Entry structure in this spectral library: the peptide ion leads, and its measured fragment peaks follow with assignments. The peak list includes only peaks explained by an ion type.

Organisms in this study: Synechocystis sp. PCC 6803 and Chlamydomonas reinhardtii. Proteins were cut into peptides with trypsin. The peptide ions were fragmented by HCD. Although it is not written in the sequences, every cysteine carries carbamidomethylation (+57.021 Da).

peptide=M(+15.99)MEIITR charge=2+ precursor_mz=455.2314
158.092; 149 = y1-NH3+ | 175.119; 354 = y1+ | 276.167; 216 = y2+ | 279.084; 203 = b2+ |
344.130; 143 = b3-CH4SO+ | 389.250; 462 = y3+ | 408.127; 190 = b3+ | 423.231; 527 = p-CH4SO++ |
502.333; 936 = y4+ | 613.366; 212 = y5-H2O+ | 631.376; 999 = y5+ | 762.416; 445 = y6+
ID confidence: confident, 98%